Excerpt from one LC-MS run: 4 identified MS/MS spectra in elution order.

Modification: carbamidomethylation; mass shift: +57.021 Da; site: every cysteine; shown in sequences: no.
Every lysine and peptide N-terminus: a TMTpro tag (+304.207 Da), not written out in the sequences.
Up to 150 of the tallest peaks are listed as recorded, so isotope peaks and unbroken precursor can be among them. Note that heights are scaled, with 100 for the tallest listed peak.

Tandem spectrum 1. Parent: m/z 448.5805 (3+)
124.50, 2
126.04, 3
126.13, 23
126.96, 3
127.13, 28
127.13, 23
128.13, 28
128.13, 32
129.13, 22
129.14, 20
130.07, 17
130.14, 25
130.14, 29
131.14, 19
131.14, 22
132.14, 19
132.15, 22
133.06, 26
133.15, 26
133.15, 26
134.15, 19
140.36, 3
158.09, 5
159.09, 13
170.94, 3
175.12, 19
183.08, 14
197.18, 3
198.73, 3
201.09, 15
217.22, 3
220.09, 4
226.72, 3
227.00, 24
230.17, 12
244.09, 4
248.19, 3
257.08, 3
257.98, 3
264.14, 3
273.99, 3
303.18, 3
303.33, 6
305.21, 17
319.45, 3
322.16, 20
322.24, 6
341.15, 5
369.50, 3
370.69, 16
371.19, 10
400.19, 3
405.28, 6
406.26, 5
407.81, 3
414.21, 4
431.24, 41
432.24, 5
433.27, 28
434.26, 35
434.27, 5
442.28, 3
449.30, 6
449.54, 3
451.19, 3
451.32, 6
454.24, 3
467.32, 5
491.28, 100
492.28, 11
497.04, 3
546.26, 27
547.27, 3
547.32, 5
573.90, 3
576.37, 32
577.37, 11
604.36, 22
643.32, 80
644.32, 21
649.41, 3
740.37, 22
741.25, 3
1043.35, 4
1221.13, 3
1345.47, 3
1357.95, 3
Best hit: EGIPPDQQR (99%)
Backbone bonds with an ion: 8 of 8; Residues the ladder does not order: none
Fragment ions: 126.13 = tag reporter, 127.13 = tag reporter, 127.13 = tag reporter, 128.13 = tag reporter, 128.13 = tag reporter, 129.13 = tag reporter, 129.14 = tag reporter, 130.14 = tag reporter, 130.14 = tag reporter, 131.14 = tag reporter, 131.14 = tag reporter, 132.14 = tag reporter, 132.15 = tag reporter, 133.15 = tag reporter, 133.15 = tag reporter, 134.15 = tag reporter, 158.09 = y1-NH3, 175.12 = y1, 244.09 = internal-DQ, 303.18 = y2, 305.21 = tag ion, 322.16 = y5++, 341.15 = internal-PDQ, 370.69 = y6++, 371.19 = y6++ isotope, 406.26 = a1, 414.21 = y3-NH3, 431.24 = y3, 432.24 = y3 isotope, 434.26 = b1, 491.28 = b2, 492.28 = b2 isotope, 546.26 = y4, 547.27 = y4 isotope, 576.37 = a3, 577.37 = a3 isotope, 604.36 = b3, 643.32 = y5, 644.32 = y5 isotope, 740.37 = y6

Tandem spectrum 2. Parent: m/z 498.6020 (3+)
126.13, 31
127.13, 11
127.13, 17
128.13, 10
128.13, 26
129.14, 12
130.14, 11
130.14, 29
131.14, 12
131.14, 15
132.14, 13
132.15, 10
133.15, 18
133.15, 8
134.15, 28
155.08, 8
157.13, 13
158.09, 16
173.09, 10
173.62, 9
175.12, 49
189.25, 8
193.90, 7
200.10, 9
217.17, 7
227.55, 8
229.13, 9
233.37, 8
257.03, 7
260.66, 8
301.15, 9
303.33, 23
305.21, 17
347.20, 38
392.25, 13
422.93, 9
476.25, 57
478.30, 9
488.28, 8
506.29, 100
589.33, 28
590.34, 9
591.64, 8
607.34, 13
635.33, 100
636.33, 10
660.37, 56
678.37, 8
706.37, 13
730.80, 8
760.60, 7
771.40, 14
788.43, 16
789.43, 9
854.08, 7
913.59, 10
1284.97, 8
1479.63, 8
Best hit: SNEAQAIETAR (99%)
Backbone bonds with an ion: 9 of 10; Residues the ladder does not order: T9-A10
Fragment ions: 126.13 = tag reporter, 127.13 = tag reporter, 127.13 = tag reporter, 128.13 = tag reporter, 128.13 = tag reporter, 129.14 = tag reporter, 130.14 = tag reporter, 130.14 = tag reporter, 131.14 = tag reporter, 131.14 = tag reporter, 132.14 = tag reporter, 132.15 = tag reporter, 133.15 = tag reporter, 133.15 = tag reporter, 134.15 = tag reporter, 155.08 = internal-TA-H2O, 158.09 = y1-NH3, 173.09 = internal-TA, 175.12 = y1, 200.10 = internal-AQ, 229.13 = y2-NH3, 305.21 = tag ion, 347.20 = y3, 392.25 = b1, 476.25 = y4, 478.30 = a2, 488.28 = b2-H2O, 506.29 = b2, 589.33 = y5, 590.34 = y5 isotope, 607.34 = a3, 635.33 = b3, 636.33 = b3 isotope, 660.37 = y6, 678.37 = a4, 706.37 = b4, 771.40 = y7-NH3, 788.43 = y7, 789.43 = y7 isotope

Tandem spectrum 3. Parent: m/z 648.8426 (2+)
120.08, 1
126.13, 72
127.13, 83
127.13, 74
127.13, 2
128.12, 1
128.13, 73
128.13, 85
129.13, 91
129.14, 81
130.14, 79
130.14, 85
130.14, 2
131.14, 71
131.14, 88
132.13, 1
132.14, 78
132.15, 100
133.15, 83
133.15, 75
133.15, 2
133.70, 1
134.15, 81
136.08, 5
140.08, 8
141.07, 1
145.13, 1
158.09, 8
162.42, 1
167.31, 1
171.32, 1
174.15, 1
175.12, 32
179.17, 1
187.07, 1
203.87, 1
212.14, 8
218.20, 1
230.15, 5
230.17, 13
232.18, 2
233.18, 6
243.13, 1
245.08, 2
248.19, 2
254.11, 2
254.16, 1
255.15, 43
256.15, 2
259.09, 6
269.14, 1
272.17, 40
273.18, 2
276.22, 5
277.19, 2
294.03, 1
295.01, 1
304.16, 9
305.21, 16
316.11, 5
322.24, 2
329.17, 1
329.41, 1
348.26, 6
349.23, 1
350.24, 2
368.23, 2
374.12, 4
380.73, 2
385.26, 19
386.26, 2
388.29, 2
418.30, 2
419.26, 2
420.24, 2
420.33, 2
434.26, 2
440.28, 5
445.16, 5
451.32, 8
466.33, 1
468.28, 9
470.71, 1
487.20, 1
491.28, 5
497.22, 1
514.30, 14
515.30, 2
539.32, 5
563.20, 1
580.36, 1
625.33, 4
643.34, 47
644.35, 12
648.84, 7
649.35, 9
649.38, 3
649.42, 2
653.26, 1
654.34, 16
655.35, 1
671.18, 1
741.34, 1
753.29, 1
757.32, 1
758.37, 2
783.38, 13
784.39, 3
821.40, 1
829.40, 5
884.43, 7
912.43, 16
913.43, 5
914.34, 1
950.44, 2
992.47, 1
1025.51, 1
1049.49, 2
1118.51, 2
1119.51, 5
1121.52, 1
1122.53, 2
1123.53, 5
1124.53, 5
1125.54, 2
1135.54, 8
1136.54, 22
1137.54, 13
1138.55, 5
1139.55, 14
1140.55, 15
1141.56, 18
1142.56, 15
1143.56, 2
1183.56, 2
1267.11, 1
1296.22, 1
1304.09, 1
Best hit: YADEEIPR (99%)
Backbone bonds with an ion: 7 of 7; Organism: Rattus norvegicus; Residues the ladder does not order: none
Fragment ions: 126.13 = tag reporter, 127.13 = tag reporter, 127.13 = tag reporter, 127.13 = tag reporter, 128.12 = tag reporter, 128.13 = tag reporter, 128.13 = tag reporter, 129.13 = tag reporter, 129.14 = tag reporter, 130.14 = tag reporter, 130.14 = tag reporter, 130.14 = tag reporter, 131.14 = tag reporter, 131.14 = tag reporter, 132.14 = tag reporter, 132.15 = tag reporter, 133.15 = tag reporter, 133.15 = tag reporter, 133.15 = tag reporter, 134.15 = tag reporter, 136.08 = immonium Y, 158.09 = y1-NH3, 175.12 = y1, 187.07 = internal-AD, 243.13 = internal-EI, 245.08 = internal-DE, 254.16 = y2-H2O, 255.15 = y2-NH3, 256.15 = y2-NH3 isotope, 259.09 = internal-EE, 272.17 = y2, 273.18 = y2 isotope, 305.21 = tag ion, 316.11 = internal-ADE, 368.23 = y3-NH3, 374.12 = internal-DEE, 385.26 = y3, 386.26 = y3 isotope, 440.28 = a1, 445.16 = internal-ADEE, 468.28 = b1, 487.20 = internal-DEEI, 514.30 = y4, 515.30 = y4 isotope, 539.32 = b2, 625.33 = y5-H2O, 643.34 = y5, 644.35 = y5 isotope, 648.84 = precursor++, 649.35 = precursor++ isotope, 654.34 = b3, 655.35 = b3 isotope, 741.34 = y6-NH3, 758.37 = y6, 783.38 = b4, 784.39 = b4 isotope, 829.40 = y7, 884.43 = a5, 912.43 = b5, 913.43 = b5 isotope, 1025.51 = b6

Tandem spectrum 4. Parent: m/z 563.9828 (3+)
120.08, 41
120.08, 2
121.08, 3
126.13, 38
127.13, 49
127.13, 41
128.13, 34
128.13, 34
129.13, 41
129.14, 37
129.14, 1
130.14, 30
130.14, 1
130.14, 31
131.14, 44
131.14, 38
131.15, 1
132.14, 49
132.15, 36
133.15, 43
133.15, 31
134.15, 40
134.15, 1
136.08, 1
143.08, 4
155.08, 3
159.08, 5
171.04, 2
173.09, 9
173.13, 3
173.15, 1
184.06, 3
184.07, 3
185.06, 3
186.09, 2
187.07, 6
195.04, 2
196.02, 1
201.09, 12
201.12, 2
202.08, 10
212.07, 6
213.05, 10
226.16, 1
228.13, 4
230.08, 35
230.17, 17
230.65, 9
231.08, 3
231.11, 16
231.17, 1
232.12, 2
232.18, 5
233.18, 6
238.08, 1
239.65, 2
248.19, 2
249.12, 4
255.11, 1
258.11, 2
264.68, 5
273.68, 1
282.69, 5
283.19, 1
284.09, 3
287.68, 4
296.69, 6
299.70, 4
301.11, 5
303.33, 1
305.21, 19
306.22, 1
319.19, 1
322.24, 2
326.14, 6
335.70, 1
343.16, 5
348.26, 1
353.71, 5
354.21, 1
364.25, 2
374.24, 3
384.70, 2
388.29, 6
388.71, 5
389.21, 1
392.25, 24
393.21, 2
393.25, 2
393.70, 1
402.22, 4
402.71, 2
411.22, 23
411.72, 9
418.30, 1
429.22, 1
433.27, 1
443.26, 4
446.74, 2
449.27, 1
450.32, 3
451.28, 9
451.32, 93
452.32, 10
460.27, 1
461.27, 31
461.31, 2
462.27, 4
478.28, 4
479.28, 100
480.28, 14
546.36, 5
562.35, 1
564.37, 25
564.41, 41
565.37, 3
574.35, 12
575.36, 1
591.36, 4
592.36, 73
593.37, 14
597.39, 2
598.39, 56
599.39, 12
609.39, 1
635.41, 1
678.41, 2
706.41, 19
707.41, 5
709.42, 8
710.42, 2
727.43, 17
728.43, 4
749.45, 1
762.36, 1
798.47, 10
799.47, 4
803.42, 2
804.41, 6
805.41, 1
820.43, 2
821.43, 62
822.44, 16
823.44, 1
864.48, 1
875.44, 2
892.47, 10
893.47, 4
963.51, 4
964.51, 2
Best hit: SSINDAAEFK (99%)
Backbone bonds with an ion: 9 of 9; Organism: Rattus norvegicus; Residues the ladder does not order: none
Fragment ions: 120.08 = immonium F, 121.08 = immonium F isotope, 126.13 = tag reporter, 127.13 = tag reporter, 127.13 = tag reporter, 128.13 = tag reporter, 128.13 = tag reporter, 129.13 = tag reporter, 129.14 = tag reporter, 129.14 = tag reporter, 130.14 = tag reporter, 130.14 = tag reporter, 130.14 = tag reporter, 131.14 = tag reporter, 131.14 = tag reporter, 131.15 = tag reporter, 132.14 = tag reporter, 132.15 = tag reporter, 133.15 = tag reporter, 133.15 = tag reporter, 134.15 = tag reporter, 134.15 = tag reporter, 143.08 = internal-AA, 159.08 = internal-DA-CO, 173.09 = internal-AE-CO, 173.13 = internal-SI-CO, 187.07 = internal-DA, 201.09 = internal-AE, 201.12 = internal-SI, 202.08 = internal-ND-CO, 226.16 = y1++, 228.13 = internal-IN, 230.08 = internal-ND, 231.08 = internal-ND isotope, 258.11 = internal-DAA, 299.70 = y2++, 301.11 = internal-NDA, 305.21 = tag ion, 306.22 = tag ion isotope, 343.16 = internal-IND, 364.25 = a1, 392.25 = b1, 393.25 = b1 isotope, 451.28 = a2, 451.32 = y1, 452.32 = y1 isotope, 461.27 = b2-H2O, 462.27 = b2-H2O isotope, 479.28 = b2, 480.28 = b2 isotope, 574.35 = b3-H2O, 575.36 = b3-H2O isotope, 592.36 = b3, 593.37 = b3 isotope, 598.39 = y2, 599.39 = y2 isotope, 678.41 = a4, 706.41 = b4, 707.41 = b4 isotope, 709.42 = y3-H2O, 710.42 = y3-H2O isotope, 727.43 = y3, 728.43 = y3 isotope, 798.47 = y4, 799.47 = y4 isotope, 803.42 = b5-H2O, 804.41 = b5-NH3, 805.41 = b5-NH3 isotope, 821.43 = b5, 822.44 = b5 isotope, 823.44 = b5 2nd isotope, 864.48 = a6, 875.44 = b6-NH3, 892.47 = b6, 893.47 = b6 isotope, 963.51 = b7, 964.51 = b7 isotope

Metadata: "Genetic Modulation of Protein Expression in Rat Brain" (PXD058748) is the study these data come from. This sample is of Rattus norvegicus origin. Sample conditions: material: whole brain. The proteins were cleaved with trypsin. Instrument and fragmentation method: Orbitrap Fusion, HCD.